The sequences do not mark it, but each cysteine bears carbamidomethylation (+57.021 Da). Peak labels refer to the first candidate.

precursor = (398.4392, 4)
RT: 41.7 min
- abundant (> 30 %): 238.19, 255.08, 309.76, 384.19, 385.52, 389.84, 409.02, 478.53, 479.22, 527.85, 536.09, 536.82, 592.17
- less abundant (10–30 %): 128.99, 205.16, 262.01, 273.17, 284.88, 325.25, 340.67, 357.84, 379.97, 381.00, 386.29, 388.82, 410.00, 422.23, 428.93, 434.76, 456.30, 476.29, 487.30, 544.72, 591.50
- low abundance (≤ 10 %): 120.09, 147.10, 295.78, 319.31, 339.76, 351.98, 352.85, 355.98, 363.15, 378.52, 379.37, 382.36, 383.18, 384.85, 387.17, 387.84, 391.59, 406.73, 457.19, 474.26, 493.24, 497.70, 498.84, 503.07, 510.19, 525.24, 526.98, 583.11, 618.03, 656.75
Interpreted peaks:
147.10 y1
262.01 y2
409.02 y3
205.16 y3(2+)
487.30 y8(2+)
325.25 y8(3+)
544.72 y9(2+)
284.88 b2
355.98 b3
503.07 b4
309.76 b5(2+)
434.76 b7(2+)
527.85 b9(2+)
592.17 b10(2+)
128.99 y1-H2O
410.00 y3 isotope
Plausible peptides: {"FHAFDLHEGQFDK": "99%"}
Modifications: none; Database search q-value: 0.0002; Observed mass: 1589.728 Da; Residues the ladder does not order: F1-H2, L6-H7, E8-G9

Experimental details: Proteins were cut into peptides with trypsin. The fragments were produced by CID. Fragments were measured at unit resolution, so match them within 0.5 m/z.